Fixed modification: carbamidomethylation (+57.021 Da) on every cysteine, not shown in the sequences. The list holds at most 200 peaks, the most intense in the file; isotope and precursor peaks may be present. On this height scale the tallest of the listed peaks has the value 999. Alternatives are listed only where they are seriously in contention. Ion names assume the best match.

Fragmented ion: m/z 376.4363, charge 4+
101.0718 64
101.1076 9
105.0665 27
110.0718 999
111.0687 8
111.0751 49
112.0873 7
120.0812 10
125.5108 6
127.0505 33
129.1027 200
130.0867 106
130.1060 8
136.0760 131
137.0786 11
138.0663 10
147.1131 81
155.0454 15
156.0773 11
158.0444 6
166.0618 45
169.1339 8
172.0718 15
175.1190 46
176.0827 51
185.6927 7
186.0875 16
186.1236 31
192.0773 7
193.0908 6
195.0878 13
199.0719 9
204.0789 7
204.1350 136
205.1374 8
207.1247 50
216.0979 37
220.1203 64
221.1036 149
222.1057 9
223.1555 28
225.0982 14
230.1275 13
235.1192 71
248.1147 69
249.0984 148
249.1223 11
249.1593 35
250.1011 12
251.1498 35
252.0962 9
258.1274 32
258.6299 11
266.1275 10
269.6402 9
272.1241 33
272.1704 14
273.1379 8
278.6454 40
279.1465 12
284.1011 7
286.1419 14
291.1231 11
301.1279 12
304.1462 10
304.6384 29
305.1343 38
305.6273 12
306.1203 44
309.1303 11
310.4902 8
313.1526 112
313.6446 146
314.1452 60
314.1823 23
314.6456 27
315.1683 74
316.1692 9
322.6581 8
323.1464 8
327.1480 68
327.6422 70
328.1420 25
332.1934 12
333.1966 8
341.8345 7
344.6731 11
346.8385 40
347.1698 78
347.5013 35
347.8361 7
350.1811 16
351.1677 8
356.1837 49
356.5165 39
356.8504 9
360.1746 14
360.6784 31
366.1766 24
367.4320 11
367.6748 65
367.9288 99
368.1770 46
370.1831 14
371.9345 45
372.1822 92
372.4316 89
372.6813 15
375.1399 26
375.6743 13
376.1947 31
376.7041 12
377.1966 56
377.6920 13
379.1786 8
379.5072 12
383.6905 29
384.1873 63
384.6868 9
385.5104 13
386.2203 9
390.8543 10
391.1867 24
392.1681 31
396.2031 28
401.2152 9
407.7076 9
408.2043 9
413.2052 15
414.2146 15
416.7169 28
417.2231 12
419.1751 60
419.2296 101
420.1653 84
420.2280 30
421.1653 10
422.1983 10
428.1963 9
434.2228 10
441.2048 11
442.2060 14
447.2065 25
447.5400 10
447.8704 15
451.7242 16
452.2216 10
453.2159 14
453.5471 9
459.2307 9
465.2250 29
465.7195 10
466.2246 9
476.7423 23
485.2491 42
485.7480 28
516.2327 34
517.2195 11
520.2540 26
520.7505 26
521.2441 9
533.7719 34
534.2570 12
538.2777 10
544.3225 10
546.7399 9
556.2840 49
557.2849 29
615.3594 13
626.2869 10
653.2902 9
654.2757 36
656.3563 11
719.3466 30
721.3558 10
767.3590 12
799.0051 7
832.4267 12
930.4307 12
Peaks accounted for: 147.1131 y1 +K; 204.1350 y2 +G; 332.1934 y3 +Q; 419.2296 y4 +S; 556.2840 y5 +H; 278.6454 y5^2+; 719.3466 y6 +Y; 360.1746 y6^2+; 832.4267 y7 +L; 416.7169 y7^2+; 485.2491 y8^2+ +H; 533.7719 y9^2+ +P; 356.1837 y9^3+; 413.2052 y11^3+ +GN; 266.1275 b2 +QH; 323.1464 b3 +G; 391.1867 b10^3+; 129.1027 y1-18; 130.0867 y1-17; 186.1236 y2-18; 314.1823 y3-18; 315.1683 y3-17; 401.2152 y4-18; 538.2777 y5-18; 269.6402 y5-18^2+; 351.1677 y6-18^2+; 407.7076 y7-18^2+; 408.2043 y7-17^2+; 476.7423 y8-17^2+; 248.1147 b2-18; 249.0984 b2-17; 305.1343 b3-18; 306.1203 b3-17; 419.1751 b4-18; 420.1653 b4-17; 516.2327 b5-18; 517.2195 b5-17; 653.2902 b6-18; 654.2757 b6-17; 327.1480 b6-18^2+; 327.6422 b6-17^2+; 767.3590 b7-17; 383.6905 b7-18^2+; 384.1873 b7-17^2+; 930.4307 b8-17; 465.2250 b8-18^2+; 465.7195 b8-17^2+; 101.0718 a1; 371.9345 precursor-18^4+; 372.1822 precursor-17^4+; 172.0718 internal GN; 186.0875 internal QG; 195.0878 internal HG; 207.1247 internal PH-28; 216.0979 internal SQ; 223.1555 internal HL-28; 225.0982 internal HS; 235.1192 internal PH; 251.1498 internal HL; 301.1279 internal YH; 309.1303 internal HGN; 414.2146 internal HLY; 101.1076 Imm-K; 110.0718 Imm-H; 136.0760 Imm-Y; 111.0751 Imm-H iso1; 130.1060 y1-18 iso1; 137.0786 Imm-Y iso1; 205.1374 y2 iso1; 250.1011 b2-17 iso1; 279.1465 y5^2+ iso1; 316.1692 y3-17 iso1; 328.1420 b6-17^2+ iso1; 356.5165 y9^3+ iso1; 356.8504 y9^3+ iso2; 372.4316 precursor-17^4+ iso1; 372.6813 precursor-17^4+ iso2; 384.6868 b7-17^2+ iso1; 421.1653 b4-17 iso1; 466.2246 b8-17^2+ iso1; 485.7480 y8^2+ iso1; 557.2849 y5 iso1
Assignment: QHGNPHLYHSQGK - very high, 99%
Mods: none; Elemental formula: C65H95N23O19; Precursor mass error: -0.9 ppm; Explained intensity: 64%; Backbone bonds with an ion: 11 of 12; Protein match: Ubiquitin carboxyl-terminal hydrolase 53 (USP53, Q70EK8); Species: Homo sapiens; Neutral mass: 1501.716 Da

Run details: The biological material was derived from Homo sapiens. Sample details: material: cells; extract: HLA class I bound peptides (immunoprecipitation); fraction: SCX fraction 3. These are HCD spectra.